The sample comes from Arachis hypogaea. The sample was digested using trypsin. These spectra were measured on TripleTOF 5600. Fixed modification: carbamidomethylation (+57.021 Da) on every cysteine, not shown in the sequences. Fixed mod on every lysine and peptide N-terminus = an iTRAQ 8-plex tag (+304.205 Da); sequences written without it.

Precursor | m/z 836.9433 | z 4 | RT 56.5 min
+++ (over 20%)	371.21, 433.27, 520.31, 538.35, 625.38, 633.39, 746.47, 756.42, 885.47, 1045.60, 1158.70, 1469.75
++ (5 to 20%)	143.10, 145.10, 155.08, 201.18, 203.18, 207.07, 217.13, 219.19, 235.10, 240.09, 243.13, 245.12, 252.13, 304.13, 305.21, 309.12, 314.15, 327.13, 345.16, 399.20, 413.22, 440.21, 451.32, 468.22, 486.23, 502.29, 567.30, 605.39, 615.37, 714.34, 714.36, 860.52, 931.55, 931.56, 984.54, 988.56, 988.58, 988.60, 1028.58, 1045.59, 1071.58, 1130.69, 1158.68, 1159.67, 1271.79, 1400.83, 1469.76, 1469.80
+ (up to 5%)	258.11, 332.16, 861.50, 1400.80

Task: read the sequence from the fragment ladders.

Charge 4+ and m/z 836.9433 put the neutral mass of the precursor at 3343.744 Da.

The y series is read from the C-terminus and starts from water plus a proton (19.018):
y1 451.32: +432.30 = K(+304.21)
y2 538.35: +87.03 = S
y3 625.38: +87.03 = S
y4 756.42: +131.04 = M
y5 885.47: +129.05 = E
y6 984.54: +99.07 = V
y7 1071.58: +87.04 = S
y? 1469.76: +398.18 = residues left unassigned
MH+ - last y ion: 1874.99 = residues left unassigned

b ladder from the N-terminus, baseline proton = 1.007:
b1 433.27: +432.26 = Q with the terminal +304.21
b2 520.31: +87.04 = S
b3 633.39: +113.08 = L/I
b4 746.47: +113.08 = L/I
b5 860.52: +114.05 = N
b6 931.55: +71.03 = A
b7 988.58: +57.03 = G
b8 1045.59: +57.01 = G
b9 1158.68: +113.09 = L/I
b11 1400.80: +242.12 = possibly E + L/I, or N + Q

The complement of y 1469.76 lies 475.20 from b 1400.80: residues left unassigned

These singly charged ions give only part of the sequence: QSLLNAGGL<242.12><475.20><398.18>SVEMSSK. L stands for leucine or isoleucine, which have the same mass.

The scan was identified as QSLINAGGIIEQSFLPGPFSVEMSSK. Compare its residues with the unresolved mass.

242.12 Da is IE, whose residues add up to 242.127.
475.20 Da is QSFL, whose residues add up to 475.243.
398.18 Da is PGPF, whose residues add up to 398.195.
Calculated mass 3343.795 Da; observed 3343.744 Da.

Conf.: 0.99
What each peak is: {"451.32": "y1+", "538.35": "y2+", "625.38": "y3+", "756.42": "y4+", "885.47": "y5+", "984.54": "y6+", "1071.58": "y7+", "1469.76": "y11+", "433.27": "b1+", "520.31": "b2+", "633.39": "b3+", "746.47": "b4+", "860.52": "b5+", "931.55": "b6+", "988.58": "b7+", "1045.59": "b8+", "1158.68": "b9+", "1271.79": "b10+", "1400.80": "b11+", "502.29": "b2-H2O+", "615.37": "b3-H2O+", "1028.58": "b8-NH3+", "605.39": "a3+", "1130.69": "a9+", "258.11": "int(EQ)", "314.15": "int(PFS-H2O)", "332.16": "int(PFS)", "399.20": "int(PGPF)", "486.23": "int(PGPFS)"}